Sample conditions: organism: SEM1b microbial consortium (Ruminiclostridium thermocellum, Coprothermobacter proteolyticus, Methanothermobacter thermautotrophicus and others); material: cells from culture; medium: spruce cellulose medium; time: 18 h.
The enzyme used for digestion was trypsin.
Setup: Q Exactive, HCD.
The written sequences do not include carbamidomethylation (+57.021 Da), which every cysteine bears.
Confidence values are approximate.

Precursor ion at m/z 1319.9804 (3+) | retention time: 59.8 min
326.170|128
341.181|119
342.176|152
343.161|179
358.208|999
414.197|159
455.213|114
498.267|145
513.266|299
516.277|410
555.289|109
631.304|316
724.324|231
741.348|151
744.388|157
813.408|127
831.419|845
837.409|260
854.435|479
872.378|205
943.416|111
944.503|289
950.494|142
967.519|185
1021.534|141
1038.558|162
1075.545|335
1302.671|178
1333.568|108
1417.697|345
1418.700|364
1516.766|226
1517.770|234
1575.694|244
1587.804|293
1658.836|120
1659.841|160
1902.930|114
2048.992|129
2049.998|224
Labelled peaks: int. PEV = 326.170; y3-NH3 = 341.181; int. NNI = 342.176; int. VEN = 343.161; y3 = 358.208; b4 = 414.197; int. PEVE = 455.213; y5-H2O = 498.267; b5 = 513.266; y5 = 516.277; y6 = 631.304; b7-NH3 = 724.324; b7 = 741.348; y7 = 744.388; y8-H2O = 813.408; y8 = 831.419; b8-NH3 = 837.409; b8 = 854.435; y9 = 944.503; b9-NH3 = 950.494; b9 = 967.519; b10-NH3 = 1021.534; b10 = 1038.558; y10 = 1075.545; y12 = 1302.671; y13 = 1417.697; y13 M+1 = 1418.700; y14 = 1516.766; y14 M+1 = 1517.770; y15 = 1587.804; y16 = 1658.836; y16 M+1 = 1659.841; y19 = 2048.992; y19 M+1 = 2049.998
Proposed peptide: AVENVNNIIAPEVEGM(+15.99)NVFDQAAVDNLMISLDGTPNK
P(correct): 0.99
Modified residues: oxidation on M16
Elemental formula: C169H273N45O60S2
Mass error: +1.5 ppm
Backbone bonds with an ion: 19 of 36
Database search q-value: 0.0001
Stretches of unproven order: A1-N4, P11-V18, F19-Q21, N26-L27, G33-T34, P35-K37